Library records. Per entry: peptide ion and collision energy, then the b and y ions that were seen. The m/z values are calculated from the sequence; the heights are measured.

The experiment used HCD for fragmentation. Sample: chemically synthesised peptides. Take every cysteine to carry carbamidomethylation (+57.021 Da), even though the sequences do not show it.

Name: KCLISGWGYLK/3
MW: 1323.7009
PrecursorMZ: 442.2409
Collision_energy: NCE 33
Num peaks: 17
147.113 45 y(1)
212.134 1 y(3)(2+)
260.197 43 y(2)
289.133 13 b(2)
301.670 5 b(5)(2+)
333.684 3 y(5)(2+)
402.217 51 b(3)
423.260 13 y(3)
462.253 2 y(8)(2+)
480.282 100 y(4)
515.301 31 b(4)
602.333 3 b(5)
659.354 14 b(6)
666.361 25 y(5)
723.382 29 y(6)
810.414 22 y(7)
902.455 1 b(8)

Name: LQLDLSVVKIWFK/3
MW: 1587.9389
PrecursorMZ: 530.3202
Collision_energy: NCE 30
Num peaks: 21
147.113 13 y(1)
242.150 45 b(2)
294.181 12 y(2)
355.234 2 b(3)
410.758 2 y(6)(2+)
460.292 3 y(7)(2+)
470.261 3 b(4)
480.261 10 y(3)
503.808 16 y(8)(2+)
560.350 29 y(9)(2+)
593.345 13 y(4)
617.863 29 y(10)(2+)
670.377 2 b(6)
674.405 100 y(11)(2+)
721.440 20 y(5)
738.435 18 y(12)(2+)
820.508 23 y(6)
919.576 13 y(7)
1006.608 23 y(8)
1119.693 6 y(9)
1234.719 6 y(10)

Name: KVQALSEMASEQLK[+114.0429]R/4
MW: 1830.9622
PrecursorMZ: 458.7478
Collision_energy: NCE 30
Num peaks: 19
175.119 49 y(1)
356.229 23 b(3)
394.225 6 y(5)(2+)
417.257 60 y(2)
427.266 100 b(4)
437.741 23 y(6)(2+)
473.259 24 y(7)(2+)
530.341 41 y(3)
538.779 18 y(8)(2+)
540.350 39 b(5)
627.382 13 b(6)
646.817 12 y(10)(2+)
658.399 50 y(4)
756.425 39 b(7)
787.442 40 y(5)
874.474 61 y(6)
887.466 11 b(8)
945.511 34 y(7)
1076.552 8 y(8)

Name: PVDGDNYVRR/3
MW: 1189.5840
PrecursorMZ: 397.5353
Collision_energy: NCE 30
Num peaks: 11
175.119 20 y(1)
197.128 19 b(2)
297.180 2 y(4)(2+)
312.155 2 b(3)
354.201 100 y(5)(2+)
411.714 16 y(6)(2+)
430.288 2 y(3)
440.225 74 y(7)(2+)
497.739 67 y(8)(2+)
547.273 55 y(9)(2+)
593.352 2 y(4)

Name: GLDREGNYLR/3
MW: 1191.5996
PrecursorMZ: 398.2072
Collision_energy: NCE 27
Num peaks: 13
171.113 14 b(2)
175.119 7 y(1)
288.203 8 y(2)
451.266 11 y(3)
454.241 17 y(7)(2+)
511.754 100 y(8)(2+)
565.309 2 y(4)
568.296 2 y(9)(2+)
571.283 1 b(5)
622.331 3 y(5)
628.305 3 b(6)
742.348 3 b(7)
751.373 2 y(6)

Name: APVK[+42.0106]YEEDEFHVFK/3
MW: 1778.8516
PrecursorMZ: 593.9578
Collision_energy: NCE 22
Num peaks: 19
147.113 21 y(1)
169.097 15 b(2)
294.181 18 y(2)
339.192 24 y(5)(2+)
438.271 18 b(4)
461.227 18 y(7)(2+)
530.309 21 y(4)
552.248 9 b(9)(2+)
671.801 47 y(10)(2+)
677.377 24 y(5)
694.312 24 b(11)(2+)
730.377 18 b(6)
743.846 50 b(12)(2+)
756.854 50 y(11)(2+)
806.388 100 y(12)(2+)
817.380 76 b(13)(2+)
854.914 21 y(13)(2+)
859.420 18 b(7)
921.446 21 y(7)

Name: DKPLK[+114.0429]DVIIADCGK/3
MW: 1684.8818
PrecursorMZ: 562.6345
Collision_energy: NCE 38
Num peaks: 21
147.113 10 y(1)
204.134 23 y(2)
244.129 19 b(2)
332.160 1 y(6)(2+)
341.182 1 b(3)
364.165 82 y(3)
406.219 3 b(6)(2+)
454.266 8 b(4)
479.192 46 y(4)
512.295 2 b(8)(2+)
550.229 100 y(5)
663.313 83 y(6)
696.404 8 b(5)
721.887 2 y(12)(2+)
776.397 27 y(7)
811.431 14 b(6)
875.466 4 y(8)
910.499 14 b(7)
990.492 4 y(9)
1023.583 5 b(8)
1232.630 1 y(10)

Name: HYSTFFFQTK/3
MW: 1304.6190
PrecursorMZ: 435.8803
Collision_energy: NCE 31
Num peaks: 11
147.113 33 y(1)
248.160 48 y(2)
301.130 89 b(2)
335.682 12 y(5)(2+)
376.219 22 y(3)
388.162 9 b(3)
489.209 44 b(4)
523.287 100 y(4)
636.278 27 b(5)
670.356 64 y(5)
783.346 6 b(6)

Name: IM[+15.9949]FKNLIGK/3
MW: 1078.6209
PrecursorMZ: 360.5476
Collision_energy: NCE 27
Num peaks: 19
147.113 31 y(1)
159.113 3 y(3)(2+)
204.134 100 y(2)
215.655 4 y(4)(2+)
261.127 16 b(2)
317.218 48 y(3)
325.670 4 b(5)(2+)
336.724 12 y(6)(2+)
382.212 4 b(6)(2+)
408.195 6 b(3)
410.258 37 y(7)(2+)
430.302 22 y(4)
483.776 82 y(8)(2+)
536.290 5 b(4)
544.345 36 y(5)
650.333 32 b(5)
672.440 24 y(6)
763.417 16 b(6)
819.509 5 y(7)

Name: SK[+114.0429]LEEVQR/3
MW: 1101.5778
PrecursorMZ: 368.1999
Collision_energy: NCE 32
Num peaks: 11
175.119 53 y(1)
201.627 3 y(3)(2+)
303.178 89 y(2)
330.177 22 b(2)
402.246 71 y(3)
443.261 22 b(3)
531.289 100 y(4)
572.304 7 b(4)
660.331 57 y(5)
701.346 4 b(5)
773.415 28 y(6)

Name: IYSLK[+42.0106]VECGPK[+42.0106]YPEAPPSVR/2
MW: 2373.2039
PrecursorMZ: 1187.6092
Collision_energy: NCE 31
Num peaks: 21
175.119 7 y(1)
274.187 2 y(2)
277.155 5 b(2)
361.219 1 y(3)
364.187 10 b(3)
458.272 8 y(4)
555.325 92 y(5)
626.362 27 y(6)
647.376 9 b(5)
746.445 7 b(6)
755.405 2 y(7)
852.457 100 y(8)
1015.521 20 y(9)
1185.626 3 y(10)
1282.679 29 y(11)
1339.700 40 y(12)
1359.698 2 b(11)
1499.731 26 y(13)
1628.774 37 y(14)
1727.842 19 y(15)
1897.948 3 y(16)

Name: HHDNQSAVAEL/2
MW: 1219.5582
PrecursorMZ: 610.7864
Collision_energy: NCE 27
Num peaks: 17
132.102 10 y(1)
261.145 14 y(2)
275.125 5 b(2)
316.630 4 b(5)(2+)
332.182 19 y(3)
360.146 14 b(6)(2+)
395.665 60 b(7)(2+)
431.250 5 y(4)
445.199 93 b(8)(2+)
480.718 61 b(9)(2+)
545.239 39 b(10)(2+)
632.254 11 b(5)
719.286 11 b(6)
790.323 79 b(7)
889.391 100 b(8)
960.428 73 b(9)
1089.471 16 b(10)